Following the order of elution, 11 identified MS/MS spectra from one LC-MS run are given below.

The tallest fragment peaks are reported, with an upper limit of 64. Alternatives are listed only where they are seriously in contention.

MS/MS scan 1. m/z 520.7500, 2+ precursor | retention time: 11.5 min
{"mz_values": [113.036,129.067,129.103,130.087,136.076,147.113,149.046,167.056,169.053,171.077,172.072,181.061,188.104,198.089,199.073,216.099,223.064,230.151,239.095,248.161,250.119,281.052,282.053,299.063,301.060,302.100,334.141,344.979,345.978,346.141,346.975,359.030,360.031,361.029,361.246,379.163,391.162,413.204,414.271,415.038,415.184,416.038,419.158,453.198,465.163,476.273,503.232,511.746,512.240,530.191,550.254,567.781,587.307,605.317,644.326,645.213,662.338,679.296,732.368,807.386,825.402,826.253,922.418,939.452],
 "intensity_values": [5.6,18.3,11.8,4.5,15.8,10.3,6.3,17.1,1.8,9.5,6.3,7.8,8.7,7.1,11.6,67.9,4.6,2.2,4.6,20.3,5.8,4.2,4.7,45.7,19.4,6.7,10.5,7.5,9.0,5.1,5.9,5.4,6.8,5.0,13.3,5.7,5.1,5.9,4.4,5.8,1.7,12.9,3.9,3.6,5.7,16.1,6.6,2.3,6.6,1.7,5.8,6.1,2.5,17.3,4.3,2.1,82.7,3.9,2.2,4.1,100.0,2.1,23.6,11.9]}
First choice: TNYGEDLTK
How sure: very high, 99%
Calculated monoisotopic mass: 1039.4822 Da; Share of listed intensity explained: 63%; Bonds covered: 8 of 8; From protein: Reticulocalbin-1 (RCN1, Q15293); Location: 318-326; Measured neutral mass: 1039.485 Da
Explained peaks: y1 at 147.113; y2 at 248.161; y3 at 361.246; y4 at 476.273; y5 at 605.317; y6 at 662.338; y7 at 825.402; y7(2+) at 413.204; y8 at 939.452; b2 at 216.099; b3 at 379.163; y1-H2O at 129.103; y1-NH3 at 130.087; y2-H2O at 230.151; y5-H2O at 587.307; y6-H2O at 644.326; y7-H2O at 807.386; y8-NH3 at 922.418; b2-H2O at 198.089; b2-NH3 at 199.073; b4-NH3 at 419.158; a2 at 188.104; parent-H2O(2+) at 511.746; parent-NH3(2+) at 512.240; int(GED) at 302.100; int(GEDL) at 415.184; int(YGED) at 465.163; Y immonium at 136.076

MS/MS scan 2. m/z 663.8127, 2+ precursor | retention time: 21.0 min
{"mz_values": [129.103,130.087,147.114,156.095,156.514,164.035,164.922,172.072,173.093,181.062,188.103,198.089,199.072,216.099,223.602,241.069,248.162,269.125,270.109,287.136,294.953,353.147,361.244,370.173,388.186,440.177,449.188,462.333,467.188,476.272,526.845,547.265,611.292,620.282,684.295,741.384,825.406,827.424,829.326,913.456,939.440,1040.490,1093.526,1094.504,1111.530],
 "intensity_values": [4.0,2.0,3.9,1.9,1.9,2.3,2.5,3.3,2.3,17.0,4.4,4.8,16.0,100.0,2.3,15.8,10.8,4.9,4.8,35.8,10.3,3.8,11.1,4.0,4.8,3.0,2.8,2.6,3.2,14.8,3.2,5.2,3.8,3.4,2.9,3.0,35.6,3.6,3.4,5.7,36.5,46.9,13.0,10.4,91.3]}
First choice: SQATNYGEDLTK
How sure: very high, 99%
Calculated monoisotopic mass: 1325.6099 Da; Share of listed intensity explained: 83%; Bonds covered: 8 of 11; From protein: Reticulocalbin-1 (RCN1, Q15293); Location: 315-326; Measured neutral mass: 1325.611 Da
Explained peaks: y1 at 147.114; y2 at 248.162; y3 at 361.244; y4 at 476.272; y7 at 825.406; y8 at 939.440; y9 at 1040.490; y10 at 1111.530; b2 at 216.099; b3 at 287.136; b4 at 388.186; y1-H2O at 129.103; y1-NH3 at 130.087; y10-H2O at 1093.526; y10-NH3 at 1094.504; y10-H2O(2+) at 547.265; y11-H2O(2+) at 611.292; b2-H2O at 198.089; b2-NH3 at 199.072; b3-H2O at 269.125; b3-NH3 at 270.109; b4-H2O at 370.173; a2 at 188.103; int(AT) at 173.093

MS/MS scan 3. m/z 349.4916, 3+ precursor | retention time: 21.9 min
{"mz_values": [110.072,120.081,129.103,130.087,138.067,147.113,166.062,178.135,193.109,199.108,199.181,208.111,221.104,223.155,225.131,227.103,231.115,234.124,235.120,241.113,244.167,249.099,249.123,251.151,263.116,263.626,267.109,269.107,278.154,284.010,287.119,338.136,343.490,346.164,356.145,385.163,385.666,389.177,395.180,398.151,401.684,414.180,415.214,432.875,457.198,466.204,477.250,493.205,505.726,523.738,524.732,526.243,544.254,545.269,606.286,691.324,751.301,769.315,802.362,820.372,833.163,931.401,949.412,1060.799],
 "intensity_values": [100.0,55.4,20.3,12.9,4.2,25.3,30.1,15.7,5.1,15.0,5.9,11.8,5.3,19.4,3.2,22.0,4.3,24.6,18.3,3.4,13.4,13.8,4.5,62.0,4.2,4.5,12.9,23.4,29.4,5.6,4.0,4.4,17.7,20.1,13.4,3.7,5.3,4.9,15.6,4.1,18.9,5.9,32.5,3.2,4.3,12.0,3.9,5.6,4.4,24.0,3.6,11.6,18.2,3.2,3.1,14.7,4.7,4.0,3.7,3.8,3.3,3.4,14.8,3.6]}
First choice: PEEFEHMK
How sure: very high, 99%
Calculated monoisotopic mass: 1045.4539 Da; Share of listed intensity explained: 67%; Bonds covered: 7 of 7; From protein: Reticulocalbin-1 (RCN1, Q15293); Location: 197-204; Measured neutral mass: 1045.453 Da
Explained peaks: y1 at 147.113; y2 at 278.154; y3 at 415.214; y3(2+) at 208.111; y4 at 544.254; y5 at 691.324; y5(2+) at 346.164; y5(3+) at 231.115; y6 at 820.372; y7 at 949.412; b2 at 227.103; b3 at 356.145; b6 at 769.315; b6(2+) at 385.163; y1-H2O at 129.103; y1-NH3 at 130.087; y4-H2O at 526.243; y4-H2O(2+) at 263.626; y6-H2O at 802.362; y6-H2O(2+) at 401.684; y7-H2O at 931.401; y7-H2O(2+) at 466.204; b3-H2O at 338.136; b6-H2O at 751.301; a2 at 199.108; parent-H2O(3+) at 343.490; parent(2+) at 523.738; int(HM-CO) at 241.113; int(EH-H2O) at 249.099; int(EH) at 267.109; int(HM) at 269.107; int(EHM) at 398.151; int(FEH) at 414.180; H immonium at 110.072; F immonium at 120.081

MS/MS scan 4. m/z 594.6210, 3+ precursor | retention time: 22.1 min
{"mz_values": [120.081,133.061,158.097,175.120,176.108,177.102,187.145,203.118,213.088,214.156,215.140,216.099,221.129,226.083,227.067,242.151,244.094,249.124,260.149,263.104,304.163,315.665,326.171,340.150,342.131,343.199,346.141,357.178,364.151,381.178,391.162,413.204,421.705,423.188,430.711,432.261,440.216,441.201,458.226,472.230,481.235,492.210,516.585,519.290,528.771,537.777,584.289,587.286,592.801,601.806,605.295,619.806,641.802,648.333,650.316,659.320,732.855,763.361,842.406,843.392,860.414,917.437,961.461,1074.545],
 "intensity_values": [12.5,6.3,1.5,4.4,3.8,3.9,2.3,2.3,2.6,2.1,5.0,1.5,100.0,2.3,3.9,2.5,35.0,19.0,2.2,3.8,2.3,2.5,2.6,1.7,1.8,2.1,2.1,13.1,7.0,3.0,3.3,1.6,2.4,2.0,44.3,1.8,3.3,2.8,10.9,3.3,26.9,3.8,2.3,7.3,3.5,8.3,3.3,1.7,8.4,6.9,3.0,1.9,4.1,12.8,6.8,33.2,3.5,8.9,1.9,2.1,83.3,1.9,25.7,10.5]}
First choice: SKTFDQLTPDESKER with an M+1 precursor
How sure: high, 90%
Calculated monoisotopic mass: 1779.8639 Da; Share of listed intensity explained: 90%; Bonds covered: 12 of 14; From protein: Reticulocalbin-1 (RCN1, Q15293); Location: 69-83; Measured neutral mass: 1780.841 Da (M+1 peak)
Explained peaks: y1 at 175.120; y2 at 304.163; y3 at 432.261; y4 at 519.290; y4(2+) at 260.149; y5 at 648.333; y6 at 763.361; y7 at 860.414; y7(2+) at 430.711; y8 at 961.461; y8(2+) at 481.235; y9 at 1074.545; y9(2+) at 537.777; y10(2+) at 601.806; y11(2+) at 659.320; y12(2+) at 732.855; y5-H2O(2+) at 315.665; y7-H2O at 842.406; y7-NH3 at 843.392; y7-H2O(2+) at 421.705; y8-H2O(2+) at 472.230; y9-H2O(2+) at 528.771; y10-H2O(2+) at 592.801; y11-H2O(2+) at 650.316; int(LT-CO) at 187.145; int(PD) at 213.088; int(QL-CO) at 214.156; int(LT) at 215.140; int(DQ-CO) at 216.099; int(TF-CO) at 221.129; int(QL) at 242.151; int(DQ) at 244.094; int(TF) at 249.124; int(FD) at 263.104; int(PDE) at 342.131; int(QLT) at 343.199; int(TFD-H2O) at 346.141; int(DQL) at 357.178; int(TFD) at 364.151; int(FDQ) at 391.162; int(DQLT) at 458.226; int(TFDQ) at 492.210; F immonium at 120.081

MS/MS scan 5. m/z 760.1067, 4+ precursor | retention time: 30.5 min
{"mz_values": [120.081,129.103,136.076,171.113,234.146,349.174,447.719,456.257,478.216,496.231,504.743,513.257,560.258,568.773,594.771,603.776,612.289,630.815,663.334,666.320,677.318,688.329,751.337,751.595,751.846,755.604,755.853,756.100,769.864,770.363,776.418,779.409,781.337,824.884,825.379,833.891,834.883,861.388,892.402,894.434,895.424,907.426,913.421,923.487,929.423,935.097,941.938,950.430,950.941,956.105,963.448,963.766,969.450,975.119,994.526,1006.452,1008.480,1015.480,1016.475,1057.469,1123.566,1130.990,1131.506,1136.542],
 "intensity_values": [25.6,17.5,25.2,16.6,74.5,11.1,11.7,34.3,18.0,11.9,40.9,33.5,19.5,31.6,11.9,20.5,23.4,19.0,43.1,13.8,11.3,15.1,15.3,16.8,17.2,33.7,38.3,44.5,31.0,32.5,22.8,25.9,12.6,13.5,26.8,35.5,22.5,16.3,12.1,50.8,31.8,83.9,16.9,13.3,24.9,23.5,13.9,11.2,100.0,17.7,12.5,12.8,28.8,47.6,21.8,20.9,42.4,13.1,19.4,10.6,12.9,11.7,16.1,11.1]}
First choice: LGERPPEDNQSFQYDHEAFLGKEDSK with an M+1 precursor
How sure: high, 90%
Calculated monoisotopic mass: 3035.3897 Da; Share of listed intensity explained: 76%; Bonds covered: 20 of 25; From protein: Reticulocalbin-1 (RCN1, Q15293); Location: 45-70; Measured neutral mass: 3036.398 Da (M+1 peak)
Explained peaks: y2 at 234.146; y3 at 349.174; y4 at 478.216; y6 at 663.334; y7 at 776.418; y8 at 923.487; y9 at 994.526; y10 at 1123.566; y11(2+) at 630.815; y12(2+) at 688.329; y13(2+) at 769.864; y14(2+) at 833.891; y15(2+) at 907.426; y16(2+) at 950.941; y24(3+) at 956.105; y25(3+) at 975.119; b2 at 171.113; b4 at 456.257; b7 at 779.409; b8 at 894.434; b8(2+) at 447.719; b9 at 1008.480; b9(2+) at 504.743; b10 at 1136.542; b10(2+) at 568.773; b11(2+) at 612.289; b18(2+) at 1057.469; b24(3+) at 935.097; y1-H2O at 129.103; y14-H2O(2+) at 824.884; y14-NH3(2+) at 825.379; y16-H2O(2+) at 941.938; y17-NH3(2+) at 1006.452; b9-NH3(2+) at 496.231; b10-NH3(2+) at 560.258; b11-NH3(2+) at 603.776; parent-NH3(4+) at 755.604; F immonium at 120.081; Y immonium at 136.076; parent-NH3(4+) iso1 at 755.853; parent-NH3(4+) iso2 at 756.100; y13(2+) iso1 at 770.363

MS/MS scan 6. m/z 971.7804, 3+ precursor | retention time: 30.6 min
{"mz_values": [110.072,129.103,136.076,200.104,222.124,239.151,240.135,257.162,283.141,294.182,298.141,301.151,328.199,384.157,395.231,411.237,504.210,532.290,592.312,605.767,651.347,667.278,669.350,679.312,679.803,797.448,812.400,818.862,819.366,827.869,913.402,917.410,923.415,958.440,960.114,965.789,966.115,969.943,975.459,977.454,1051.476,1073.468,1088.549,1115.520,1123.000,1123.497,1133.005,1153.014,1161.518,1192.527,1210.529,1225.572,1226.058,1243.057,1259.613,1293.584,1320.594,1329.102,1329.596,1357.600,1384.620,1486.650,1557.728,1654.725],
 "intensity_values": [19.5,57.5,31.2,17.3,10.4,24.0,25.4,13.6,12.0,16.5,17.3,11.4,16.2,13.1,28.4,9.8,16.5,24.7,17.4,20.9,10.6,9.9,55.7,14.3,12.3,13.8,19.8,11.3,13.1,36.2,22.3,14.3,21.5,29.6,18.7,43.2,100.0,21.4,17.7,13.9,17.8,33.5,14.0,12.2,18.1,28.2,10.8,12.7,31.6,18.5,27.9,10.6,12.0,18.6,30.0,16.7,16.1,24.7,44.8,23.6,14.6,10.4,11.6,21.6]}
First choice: KQATYGYYLGNPAEFHDSSDHHTFK
How sure: very high, 99%
Calculated monoisotopic mass: 2912.3154 Da; Share of listed intensity explained: 85%; Bonds covered: 18 of 24; From protein: Reticulocalbin-1 (RCN1, Q15293); Location: 141-165; Measured neutral mass: 2912.319 Da
Explained peaks: y2 at 294.182; y3 at 395.231; y4 at 532.290; y5 at 669.350; y8 at 958.440; y9 at 1073.468; y10 at 1210.529; y10(2+) at 605.767; y11 at 1357.600; y12 at 1486.650; y14 at 1654.725; y14(2+) at 827.869; y16(2+) at 913.402; y17(2+) at 969.943; y18(2+) at 1051.476; y19(2+) at 1133.005; y20(2+) at 1161.518; y21(2+) at 1243.057; y22(2+) at 1293.584; y23(2+) at 1329.102; b2 at 257.162; b3 at 328.199; b5 at 592.312; b7 at 812.400; b8 at 975.459; b9 at 1088.549; b11 at 1259.613; b20(2+) at 1123.000; y1-H2O at 129.103; y10-H2O at 1192.527; y14-H2O(2+) at 818.862; y20-NH3(2+) at 1153.014; y23-NH3(2+) at 1320.594; y24-NH3(2+) at 1384.620; b2-H2O at 239.151; b2-NH3 at 240.135; b4-H2O at 411.237; parent-H2O(3+) at 965.789; parent-NH3(3+) at 966.115; int(QA) at 200.104; int(NPA) at 283.141; int(PAE) at 298.141; int(QAT) at 301.151; int(YGY) at 384.157; H immonium at 110.072; Y immonium at 136.076; y14-H2O(2+) iso1 at 819.366; b20(2+) iso1 at 1123.497; y23(2+) iso1 at 1329.596

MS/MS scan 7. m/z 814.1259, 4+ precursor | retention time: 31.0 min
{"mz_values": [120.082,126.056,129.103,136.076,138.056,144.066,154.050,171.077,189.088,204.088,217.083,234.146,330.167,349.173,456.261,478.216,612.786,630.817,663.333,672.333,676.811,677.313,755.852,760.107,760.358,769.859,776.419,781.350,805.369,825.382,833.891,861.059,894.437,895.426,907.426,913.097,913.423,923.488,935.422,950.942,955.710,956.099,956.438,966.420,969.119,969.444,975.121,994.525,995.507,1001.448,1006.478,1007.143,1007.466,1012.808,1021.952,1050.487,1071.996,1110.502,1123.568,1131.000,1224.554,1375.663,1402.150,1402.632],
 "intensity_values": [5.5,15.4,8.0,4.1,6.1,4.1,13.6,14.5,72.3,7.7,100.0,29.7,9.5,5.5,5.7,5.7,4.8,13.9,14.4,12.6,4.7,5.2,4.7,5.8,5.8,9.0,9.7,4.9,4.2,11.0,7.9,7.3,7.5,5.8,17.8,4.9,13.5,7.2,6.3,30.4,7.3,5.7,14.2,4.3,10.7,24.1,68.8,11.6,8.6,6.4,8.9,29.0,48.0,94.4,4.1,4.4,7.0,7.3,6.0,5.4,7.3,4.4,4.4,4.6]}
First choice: SELGERPPEDNQSFQYDHEAFLGKEDSK with an M+1 precursor
How sure: high, 90%
Calculated monoisotopic mass: 3251.4643 Da; Share of listed intensity explained: 69%; Bonds covered: 21 of 27; From protein: Reticulocalbin-1 (RCN1, Q15293); Location: 43-70; Measured neutral mass: 3252.474 Da (M+1 peak)
Explained peaks: y2 at 234.146; y3 at 349.173; y4 at 478.216; y6 at 663.333; y7 at 776.419; y8 at 923.488; y9 at 994.525; y10 at 1123.568; y11(2+) at 630.817; y12 at 1375.663; y13(2+) at 769.859; y14(2+) at 833.891; y15(2+) at 907.426; y16(2+) at 950.942; y18(2+) at 1071.996; y22(3+) at 861.059; y23(3+) at 913.097; y24(3+) at 956.099; y25(3+) at 975.121; y26(3+) at 1012.808; b2 at 217.083; b3 at 330.167; b6 at 672.333; b10 at 1110.502; b11 at 1224.554; b11(2+) at 612.786; b12(2+) at 676.811; y1-H2O at 129.103; y14-NH3(2+) at 825.382; a2 at 189.088; int(LGER) at 456.261; F immonium at 120.082; Y immonium at 136.076; b12(2+) iso1 at 677.313; y24(3+) iso1 at 956.438

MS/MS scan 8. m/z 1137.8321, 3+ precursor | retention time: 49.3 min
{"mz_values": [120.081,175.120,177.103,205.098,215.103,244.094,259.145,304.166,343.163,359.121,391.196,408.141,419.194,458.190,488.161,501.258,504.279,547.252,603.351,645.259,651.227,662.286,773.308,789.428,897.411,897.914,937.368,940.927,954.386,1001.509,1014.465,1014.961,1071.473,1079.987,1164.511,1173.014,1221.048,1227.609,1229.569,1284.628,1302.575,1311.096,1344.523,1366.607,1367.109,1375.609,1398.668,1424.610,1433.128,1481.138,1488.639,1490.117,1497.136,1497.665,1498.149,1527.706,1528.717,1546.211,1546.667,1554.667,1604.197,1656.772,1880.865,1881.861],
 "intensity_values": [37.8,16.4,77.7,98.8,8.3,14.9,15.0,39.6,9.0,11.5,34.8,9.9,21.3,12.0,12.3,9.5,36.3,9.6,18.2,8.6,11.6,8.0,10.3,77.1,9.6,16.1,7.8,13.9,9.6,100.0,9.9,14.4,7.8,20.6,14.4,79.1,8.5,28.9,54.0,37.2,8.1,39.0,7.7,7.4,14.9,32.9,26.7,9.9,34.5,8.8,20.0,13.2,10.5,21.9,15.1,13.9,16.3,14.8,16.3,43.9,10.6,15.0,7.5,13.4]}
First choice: GFVDQDEYIADMFSHEENGPEPDWVLSER
How sure: very high, 99%
Calculated monoisotopic mass: 3410.4674 Da; Share of listed intensity explained: 92%; Bonds covered: 24 of 28; From protein: Reticulocalbin-1 (RCN1, Q15293); Location: 221-249; Measured neutral mass: 3410.474 Da
Explained peaks: y1 at 175.120; y3 at 391.196; y4 at 504.279; y5 at 603.351; y6 at 789.428; y8 at 1001.509; y8(2+) at 501.258; y10 at 1227.609; y11 at 1284.628; y12 at 1398.668; y13 at 1527.706; y14 at 1656.772; y15(2+) at 897.411; y16 at 1880.865; y16(2+) at 940.927; y17(2+) at 1014.465; y18(2+) at 1079.987; y20(2+) at 1173.014; y21(2+) at 1229.569; y22(2+) at 1311.096; y23(2+) at 1375.609; y24(2+) at 1433.128; y25(2+) at 1497.136; y27(2+) at 1604.197; b2 at 205.098; b3 at 304.166; b4 at 419.194; b5 at 547.252; b6 at 662.286; b8 at 954.386; b27(2+) at 1554.667; y18-NH3(2+) at 1071.473; y20-NH3(2+) at 1164.511; y21-NH3(2+) at 1221.048; y22-NH3(2+) at 1302.575; y23-H2O(2+) at 1366.607; y23-NH3(2+) at 1367.109; y24-NH3(2+) at 1424.610; y25-NH3(2+) at 1488.639; b6-NH3 at 645.259; b7-H2O at 773.308; b8-NH3 at 937.368; a2 at 177.103; int(VD) at 215.103; int(DQ) at 244.094; int(VDQ) at 343.163; int(DQD) at 359.121; int(DEY) at 408.141; int(VDQD) at 458.190; int(DQDE) at 488.161; F immonium at 120.081; y15(2+) iso1 at 897.914; y17(2+) iso1 at 1014.961; y13 iso1 at 1528.717; y16 iso1 at 1881.861

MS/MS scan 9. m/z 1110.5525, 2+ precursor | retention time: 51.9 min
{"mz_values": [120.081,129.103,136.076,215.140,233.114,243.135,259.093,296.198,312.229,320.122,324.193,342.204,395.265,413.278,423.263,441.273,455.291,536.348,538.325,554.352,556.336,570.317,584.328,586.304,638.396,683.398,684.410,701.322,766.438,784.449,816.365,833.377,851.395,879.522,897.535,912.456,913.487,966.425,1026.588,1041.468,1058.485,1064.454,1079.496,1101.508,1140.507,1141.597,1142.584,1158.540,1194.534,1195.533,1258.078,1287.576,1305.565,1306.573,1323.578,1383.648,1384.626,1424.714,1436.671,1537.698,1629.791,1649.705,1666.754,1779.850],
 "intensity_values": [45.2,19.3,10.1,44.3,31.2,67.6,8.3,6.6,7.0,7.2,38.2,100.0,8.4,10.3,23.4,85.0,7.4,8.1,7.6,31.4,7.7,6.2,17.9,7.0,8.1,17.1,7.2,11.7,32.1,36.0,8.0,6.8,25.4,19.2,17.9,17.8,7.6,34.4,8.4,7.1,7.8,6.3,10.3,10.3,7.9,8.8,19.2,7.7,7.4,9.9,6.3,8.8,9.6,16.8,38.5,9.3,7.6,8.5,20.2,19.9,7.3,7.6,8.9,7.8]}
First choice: EIVVLETLEDIDKNGDGFVD
How sure: very high, 99%
Calculated monoisotopic mass: 2219.0845 Da; Share of listed intensity explained: 76%; Bonds covered: 12 of 19; From protein: Reticulocalbin-1 (RCN1, Q15293); Location: 205-224; Measured neutral mass: 2219.090 Da
Explained peaks: y2 at 233.114; y8 at 851.395; y9 at 966.425; y10 at 1079.496; y11 at 1194.534; y12 at 1323.578; y13 at 1436.671; y14 at 1537.698; y15 at 1666.754; y16 at 1779.850; b2 at 243.135; b3 at 342.204; b4 at 441.273; b5 at 554.352; b6 at 683.398; b7 at 784.449; b8 at 897.535; b9 at 1026.588; b10 at 1141.597; y8-H2O at 833.377; y12-H2O at 1305.565; y12-NH3 at 1306.573; y15-NH3 at 1649.705; b3-H2O at 324.193; b4-H2O at 423.263; b5-H2O at 536.348; b7-H2O at 766.438; b8-H2O at 879.522; b17-NH3(2+) at 912.456; a2 at 215.140; a4 at 413.278; int(IVV) at 312.229; F immonium at 120.081; y11 iso1 at 1195.533

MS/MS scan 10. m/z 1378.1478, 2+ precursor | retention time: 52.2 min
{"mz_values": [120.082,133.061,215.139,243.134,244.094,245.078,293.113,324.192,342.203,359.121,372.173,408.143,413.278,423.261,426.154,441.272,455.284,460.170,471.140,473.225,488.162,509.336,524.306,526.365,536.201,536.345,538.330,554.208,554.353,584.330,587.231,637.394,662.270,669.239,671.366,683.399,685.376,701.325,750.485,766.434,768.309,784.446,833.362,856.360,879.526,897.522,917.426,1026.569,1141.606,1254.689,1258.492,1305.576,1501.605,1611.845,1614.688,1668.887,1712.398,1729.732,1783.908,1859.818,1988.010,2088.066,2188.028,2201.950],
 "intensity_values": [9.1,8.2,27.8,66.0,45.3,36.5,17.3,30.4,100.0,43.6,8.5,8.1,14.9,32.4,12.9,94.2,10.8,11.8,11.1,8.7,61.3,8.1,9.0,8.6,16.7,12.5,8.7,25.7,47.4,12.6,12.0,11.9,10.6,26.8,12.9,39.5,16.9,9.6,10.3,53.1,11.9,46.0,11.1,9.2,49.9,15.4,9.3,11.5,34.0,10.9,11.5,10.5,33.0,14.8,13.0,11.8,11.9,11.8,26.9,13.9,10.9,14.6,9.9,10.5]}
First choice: EIVVLETLEDIDKNGDGFVDQDEY
How sure: very high, 99%
Calculated monoisotopic mass: 2754.2760 Da; Share of listed intensity explained: 82%; Bonds covered: 18 of 23; From protein: Reticulocalbin-1 (RCN1, Q15293); Location: 205-228; Measured neutral mass: 2754.281 Da
Explained peaks: y3 at 426.154; y4 at 554.208; y5 at 669.239; y6 at 768.309; y11 at 1258.492; y13 at 1501.605; y14 at 1614.688; y15 at 1729.732; y19 at 2201.950; b2 at 243.134; b3 at 342.203; b4 at 441.272; b5 at 554.353; b6 at 683.399; b7 at 784.446; b8 at 897.522; b9 at 1026.569; b10 at 1141.606; b11 at 1254.689; b14 at 1611.845; b15 at 1668.887; b16 at 1783.908; b18 at 1988.010; y2-H2O at 293.113; y3-H2O at 408.143; y4-H2O at 536.201; y15-H2O(2+) at 856.360; b3-H2O at 324.192; b4-H2O at 423.261; b5-H2O at 536.345; b7-H2O at 766.434; b8-H2O at 879.526; a2 at 215.139; a4 at 413.278; a5 at 526.365; int(DQ) at 244.094; int(ED) at 245.078; int(DQD) at 359.121; int(ETLE) at 473.225; int(DQDE) at 488.162; F immonium at 120.082

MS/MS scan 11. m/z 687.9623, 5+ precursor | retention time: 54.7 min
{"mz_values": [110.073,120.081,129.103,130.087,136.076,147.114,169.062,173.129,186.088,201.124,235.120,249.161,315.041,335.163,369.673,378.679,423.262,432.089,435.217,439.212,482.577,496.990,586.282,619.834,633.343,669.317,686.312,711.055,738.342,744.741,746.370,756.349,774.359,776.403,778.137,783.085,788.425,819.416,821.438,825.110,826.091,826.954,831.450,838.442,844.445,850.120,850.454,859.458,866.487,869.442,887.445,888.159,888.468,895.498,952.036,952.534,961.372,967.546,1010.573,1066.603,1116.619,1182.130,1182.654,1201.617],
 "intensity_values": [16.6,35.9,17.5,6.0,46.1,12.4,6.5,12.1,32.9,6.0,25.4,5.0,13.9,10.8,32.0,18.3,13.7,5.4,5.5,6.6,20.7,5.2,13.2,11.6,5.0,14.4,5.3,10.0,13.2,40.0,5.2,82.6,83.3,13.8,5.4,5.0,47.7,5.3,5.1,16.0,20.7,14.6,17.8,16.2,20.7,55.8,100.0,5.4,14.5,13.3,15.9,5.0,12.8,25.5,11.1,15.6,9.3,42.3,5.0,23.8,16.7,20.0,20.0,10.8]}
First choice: HPGFFTSIGQMTDLIHTEKDLVTSLKDYIK with an M+1 precursor
How sure: high, 90%
Calculated monoisotopic mass: 3433.7592 Da; Share of listed intensity explained: 75%; Bonds covered: 16 of 29; From protein: Prolyl 4-hydroxylase subunit alpha-1 (P4HA1, P13674); Location: 18-47; Measured neutral mass: 3434.775 Da (M+1 peak)
Explained peaks: y1 at 147.114; y3 at 423.262; y7 at 866.487; y8 at 967.546; y9 at 1066.603; y14(2+) at 826.954; y15(2+) at 895.498; y16(2+) at 952.036; y18(3+) at 711.055; y19(2+) at 1116.619; y19(3+) at 744.741; y20(2+) at 1182.130; y20(3+) at 788.425; y22(3+) at 850.120; b2 at 235.120; b4 at 439.212; b5 at 586.282; b7 at 774.359; b8 at 887.445; y1-H2O at 129.103; y1-NH3 at 130.087; b6-H2O at 669.317; b6-H2O(2+) at 335.163; b7-H2O at 756.349; b7-H2O(2+) at 378.679; b8-H2O at 869.442; b8-H2O(2+) at 435.217; a7 at 746.370; int(SI-CO) at 173.129; int(GQ) at 186.088; int(SI) at 201.124; H immonium at 110.073; F immonium at 120.081; Y immonium at 136.076; y22(3+) iso1 at 850.454; y16(2+) iso1 at 952.534

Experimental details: Sample organism: Homo sapiens. Method used for fragmentation: HCD.